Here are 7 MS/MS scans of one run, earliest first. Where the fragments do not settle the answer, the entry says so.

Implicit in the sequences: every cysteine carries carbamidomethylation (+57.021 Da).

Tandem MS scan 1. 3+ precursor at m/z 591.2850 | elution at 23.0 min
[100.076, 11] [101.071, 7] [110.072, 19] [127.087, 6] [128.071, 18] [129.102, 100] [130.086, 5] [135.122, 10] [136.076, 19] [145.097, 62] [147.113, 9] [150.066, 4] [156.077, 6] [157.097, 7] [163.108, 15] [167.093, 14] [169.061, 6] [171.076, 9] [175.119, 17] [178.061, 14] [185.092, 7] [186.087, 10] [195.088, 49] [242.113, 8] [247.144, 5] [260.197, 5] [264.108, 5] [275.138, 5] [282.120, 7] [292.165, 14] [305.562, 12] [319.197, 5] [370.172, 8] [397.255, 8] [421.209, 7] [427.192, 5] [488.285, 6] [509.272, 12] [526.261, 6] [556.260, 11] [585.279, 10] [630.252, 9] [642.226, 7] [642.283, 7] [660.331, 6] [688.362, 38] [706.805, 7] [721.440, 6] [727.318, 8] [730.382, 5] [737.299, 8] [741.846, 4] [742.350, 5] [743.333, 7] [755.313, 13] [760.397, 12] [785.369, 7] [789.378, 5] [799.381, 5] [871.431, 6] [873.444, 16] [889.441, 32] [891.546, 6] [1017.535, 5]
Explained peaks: 157.097 is a2+, 175.119 is y1+, 185.092 is b2+, 488.285 is y4+, 556.260 is b10++, 585.279 is precursor-NH3+++, 642.283 is b12++, 660.331 is y6+, 706.805 is b13++, 741.846 is y13-NH3++, 742.350 is y13-NH3++ isotope, 785.369 is y14-NH3++
Peptide: SPSPGRREEDGDELAR at M+1
Reliability: favoured, 70%
Competing matches: something unlisted (outside chance, 30%)

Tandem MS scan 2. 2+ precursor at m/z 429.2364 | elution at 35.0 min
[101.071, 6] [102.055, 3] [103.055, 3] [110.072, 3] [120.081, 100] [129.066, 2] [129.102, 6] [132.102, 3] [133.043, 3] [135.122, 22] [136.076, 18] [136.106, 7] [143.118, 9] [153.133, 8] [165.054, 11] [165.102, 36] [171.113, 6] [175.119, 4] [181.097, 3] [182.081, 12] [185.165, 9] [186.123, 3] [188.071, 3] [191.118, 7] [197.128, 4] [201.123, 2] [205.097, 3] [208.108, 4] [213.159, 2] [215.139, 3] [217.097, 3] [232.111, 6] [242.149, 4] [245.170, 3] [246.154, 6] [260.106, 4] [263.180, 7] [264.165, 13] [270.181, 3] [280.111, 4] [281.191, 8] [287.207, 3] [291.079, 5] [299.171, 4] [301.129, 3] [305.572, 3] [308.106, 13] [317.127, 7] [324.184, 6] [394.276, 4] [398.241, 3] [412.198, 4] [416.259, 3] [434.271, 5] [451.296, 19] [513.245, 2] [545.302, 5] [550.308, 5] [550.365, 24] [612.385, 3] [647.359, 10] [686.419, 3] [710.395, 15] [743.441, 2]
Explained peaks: 101.071 is imm Q, 120.081 is imm F, 133.043 is imm C(cam), 135.122 is y1-H2O+, 136.106 is y1-NH3+, 143.118 is internal GL-CO, 153.133 is y1+, 171.113 is internal GL, 232.111 is internal CV-CO, 242.149 is internal LQ, 260.106 is internal CV, 263.180 is y2-H2O+, 264.165 is y2-NH3+, 270.181 is internal VGL, 280.111 is a2+, 281.191 is y2+, 299.171 is internal GLQ, 308.106 is b2+, 317.127 is internal CVG, 394.276 is y3+, 398.241 is internal VGLQ, 434.271 is y4-NH3+, 451.296 is y4+, 550.365 is y5+, 710.395 is y6+
Peptide: FCVGLQK(+6)
Reliability: secure, 99%
Competing matches: none in contention
Protein: Creatine kinase M-type (Ckm, P07310) | Order not fixed by the main ion series: none

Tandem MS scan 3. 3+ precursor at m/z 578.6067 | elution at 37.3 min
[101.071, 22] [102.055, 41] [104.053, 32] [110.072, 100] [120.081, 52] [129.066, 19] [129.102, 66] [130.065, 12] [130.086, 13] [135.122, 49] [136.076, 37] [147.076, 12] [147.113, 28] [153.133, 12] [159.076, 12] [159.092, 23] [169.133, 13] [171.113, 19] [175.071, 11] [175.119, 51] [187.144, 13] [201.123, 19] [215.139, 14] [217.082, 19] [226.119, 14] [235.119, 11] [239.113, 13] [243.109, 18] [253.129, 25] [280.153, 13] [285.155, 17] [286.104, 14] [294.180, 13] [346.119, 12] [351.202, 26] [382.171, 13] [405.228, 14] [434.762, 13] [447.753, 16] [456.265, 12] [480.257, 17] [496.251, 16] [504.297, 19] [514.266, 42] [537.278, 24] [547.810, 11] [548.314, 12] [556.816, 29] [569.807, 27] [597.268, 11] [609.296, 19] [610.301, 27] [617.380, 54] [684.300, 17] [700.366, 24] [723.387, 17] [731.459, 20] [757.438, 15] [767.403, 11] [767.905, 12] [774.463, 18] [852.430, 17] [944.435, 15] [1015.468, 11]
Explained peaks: 102.055 is imm E, 104.053 is imm M, 120.081 is imm F, 129.102 is y1-H2O+, 130.086 is y1-NH3+, 136.076 is imm Y, 147.113 is y1+, 294.180 is y2+, 346.119 is internal NCA, 351.202 is y3+, 496.251 is y4-H2O+, 514.266 is y4+, 700.366 is y6+, 944.435 is y8+, 1015.468 is y9+
Peptide: IKNCAMADESVYGFK at M+1
Reliability: secure, 99%
Competing matches: none in contention
Protein: Titin (Ttn, A2ASS6) | Order not fixed by the main ion series: I1-M6, D8-E9, S10-V11

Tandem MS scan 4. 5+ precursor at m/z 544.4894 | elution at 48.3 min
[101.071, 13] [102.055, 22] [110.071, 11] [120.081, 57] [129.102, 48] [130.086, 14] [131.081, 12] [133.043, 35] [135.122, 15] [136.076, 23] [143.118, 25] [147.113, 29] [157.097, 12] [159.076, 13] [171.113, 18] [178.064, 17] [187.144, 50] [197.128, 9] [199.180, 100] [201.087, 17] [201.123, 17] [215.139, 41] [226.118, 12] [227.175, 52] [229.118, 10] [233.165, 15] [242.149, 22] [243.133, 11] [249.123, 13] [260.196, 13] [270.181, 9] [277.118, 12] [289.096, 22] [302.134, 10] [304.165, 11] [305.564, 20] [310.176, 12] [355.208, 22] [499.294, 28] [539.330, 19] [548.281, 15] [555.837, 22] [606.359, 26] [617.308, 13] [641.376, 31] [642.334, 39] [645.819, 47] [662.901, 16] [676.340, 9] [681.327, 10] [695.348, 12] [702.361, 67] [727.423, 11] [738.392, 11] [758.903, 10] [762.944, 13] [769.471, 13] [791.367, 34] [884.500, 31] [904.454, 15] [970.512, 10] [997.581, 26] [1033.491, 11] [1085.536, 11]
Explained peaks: 101.071 is imm Q, 102.055 is imm E, 110.071 is imm H, 120.081 is imm F, 129.102 is y1-H2O+, 130.086 is y1-NH3+, 131.081 is a2+, 133.043 is imm C(cam), 147.113 is y1+, 159.076 is b2+, 260.196 is y2+, 499.294 is y8++, 548.281 is b5+, 555.837 is y9++, 606.359 is y10++, 641.376 is y5+, 662.901 is y11++, 676.340 is b7+, 727.423 is y12++, 762.944 is y13++, 769.471 is y6+, 791.367 is b8+, 884.500 is y7+, 904.454 is b9+, 997.581 is y8+
Peptide: ASNKFGADICQAELTIIDKPHFIK at M+2
Reliability: secure, 99%
Competing matches: none in contention
Protein: Titin (Ttn, A2ASS6) | Order not fixed by the main ion series: A1-S2, N3-F5, G6-A7, C10-Q11, P20-F22

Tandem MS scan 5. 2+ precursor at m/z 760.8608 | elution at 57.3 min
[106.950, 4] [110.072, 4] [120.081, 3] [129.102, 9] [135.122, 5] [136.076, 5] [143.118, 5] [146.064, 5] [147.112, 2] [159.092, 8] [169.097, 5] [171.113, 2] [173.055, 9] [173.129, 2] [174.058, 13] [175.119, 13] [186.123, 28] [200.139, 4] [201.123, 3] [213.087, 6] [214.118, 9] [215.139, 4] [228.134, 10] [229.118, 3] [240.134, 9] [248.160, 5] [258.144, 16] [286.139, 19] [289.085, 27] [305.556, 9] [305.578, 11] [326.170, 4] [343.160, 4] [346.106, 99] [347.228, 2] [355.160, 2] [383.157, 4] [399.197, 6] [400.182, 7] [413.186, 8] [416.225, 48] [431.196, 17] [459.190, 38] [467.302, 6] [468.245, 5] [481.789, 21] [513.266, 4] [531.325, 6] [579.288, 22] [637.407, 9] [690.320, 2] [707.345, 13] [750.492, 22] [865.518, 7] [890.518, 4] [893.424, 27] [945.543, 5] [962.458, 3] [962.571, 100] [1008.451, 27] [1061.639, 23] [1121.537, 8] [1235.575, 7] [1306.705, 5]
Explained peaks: 136.076 is imm Y, 159.092 is imm W, 173.055 is b2+, 175.119 is y1+, 258.144 is a3+, 286.139 is b3+, 343.160 is internal NLD, 383.157 is b4-NH3+, 399.197 is y4-NH3+, 400.182 is b4+, 416.225 is y4+, 513.266 is b5+, 579.288 is y5+, 690.320 is y6-NH3+, 707.345 is y6+, 893.424 is y7+, 1008.451 is y8+, 1121.537 is y9+, 1235.575 is y10+
Peptide: DGLNLDWQYPGSR
Reliability: secure, 99%
Competing matches: none in contention
Order not fixed by the main ion series: D1-G2, P10-S12

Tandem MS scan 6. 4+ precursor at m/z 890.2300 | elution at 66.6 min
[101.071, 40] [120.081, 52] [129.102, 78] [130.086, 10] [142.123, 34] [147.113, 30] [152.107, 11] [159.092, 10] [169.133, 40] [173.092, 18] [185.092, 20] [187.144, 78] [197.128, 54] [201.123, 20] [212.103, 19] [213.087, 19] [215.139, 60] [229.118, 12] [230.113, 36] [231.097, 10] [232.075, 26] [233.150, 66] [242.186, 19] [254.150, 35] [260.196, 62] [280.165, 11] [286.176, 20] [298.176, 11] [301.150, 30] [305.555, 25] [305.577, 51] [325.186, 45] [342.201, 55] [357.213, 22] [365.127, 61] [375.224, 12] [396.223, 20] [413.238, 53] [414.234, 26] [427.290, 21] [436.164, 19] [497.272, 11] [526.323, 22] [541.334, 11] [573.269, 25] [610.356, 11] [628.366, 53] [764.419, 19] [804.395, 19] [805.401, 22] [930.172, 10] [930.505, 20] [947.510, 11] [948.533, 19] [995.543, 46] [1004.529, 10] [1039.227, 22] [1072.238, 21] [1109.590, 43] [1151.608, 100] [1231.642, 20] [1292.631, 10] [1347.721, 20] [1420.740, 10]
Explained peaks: 101.071 is imm Q, 120.081 is imm F, 129.102 is y1-H2O+, 130.086 is y1-NH3+, 147.113 is y1+, 187.144 is a2+, 197.128 is b2-H2O+, 215.139 is b2+, 242.186 is y2-H2O+, 260.196 is y2+, 280.165 is internal PVT-H2O, 298.176 is internal PVT, 325.186 is b3-H2O+, 342.201 is internal IDI, 357.213 is y3-H2O+, 375.224 is y3+, 427.290 is internal VTLI, 764.419 is y6+, 930.172 is y24+++, 930.505 is y24+++ isotope, 948.533 is y8+, 995.543 is y26+++, 1072.238 is y28+++, 1109.590 is y19++, 1292.631 is y11+, 1420.740 is y12+
Peptide: LTQTEPVTLIKDIENQTVLKDNDAIFEIDIK at M+1
Reliability: favoured, 80%
Competing matches: LTQTEPVTLIKDIEN(deam)QTVLKDNDAIFEIDIK (outside chance, 5%); something unlisted (outside chance, 15%)
Protein: Titin (Ttn, A2ASS6)

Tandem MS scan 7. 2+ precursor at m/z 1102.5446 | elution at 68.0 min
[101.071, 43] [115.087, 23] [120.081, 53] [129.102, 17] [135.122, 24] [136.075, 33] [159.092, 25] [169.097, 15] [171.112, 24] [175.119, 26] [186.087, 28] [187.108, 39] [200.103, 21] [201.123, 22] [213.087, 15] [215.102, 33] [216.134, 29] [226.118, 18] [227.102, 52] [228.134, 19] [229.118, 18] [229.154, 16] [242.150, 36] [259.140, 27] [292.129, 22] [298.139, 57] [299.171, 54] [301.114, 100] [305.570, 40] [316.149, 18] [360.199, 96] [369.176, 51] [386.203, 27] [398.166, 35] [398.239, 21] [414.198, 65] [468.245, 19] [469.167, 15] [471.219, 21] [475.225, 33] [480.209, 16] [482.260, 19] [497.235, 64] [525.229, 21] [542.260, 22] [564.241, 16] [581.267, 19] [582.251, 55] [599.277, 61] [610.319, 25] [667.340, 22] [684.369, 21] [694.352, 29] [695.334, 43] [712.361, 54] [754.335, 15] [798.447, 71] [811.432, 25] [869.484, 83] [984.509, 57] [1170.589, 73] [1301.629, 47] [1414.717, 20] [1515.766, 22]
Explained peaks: 159.092 is imm W, 175.119 is y1+, 186.087 is internal GGA, 187.108 is a2+, 215.102 is b2+, 298.139 is b3-H2O+, 301.114 is internal DGGA, 316.149 is b3+, 360.199 is y4+, 475.225 is y5+, 599.277 is b6-NH3+, 684.369 is y7-NH3+, 798.447 is y8+, 869.484 is y9+, 984.509 is y10+, 1170.589 is y11+, 1301.629 is y12+, 1414.717 is y13+, 1515.766 is y14+
Peptide: DVTRGSATLMWDAPLLDGGAR at M+2
Reliability: probable, 90%
Competing matches: none in contention
Protein: Titin (Ttn, A2ASS6) | Order not fixed by the main ion series: D1-V2, R4-A7, P14-L16, G18-A20

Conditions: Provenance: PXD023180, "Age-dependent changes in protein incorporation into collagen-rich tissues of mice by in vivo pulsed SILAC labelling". The sample material stems from Mus musculus. Experimental condition: treatment: pulsed SILAC heavy lysine diet. Cleaved with trypsin. The method of fragmentation was HCD.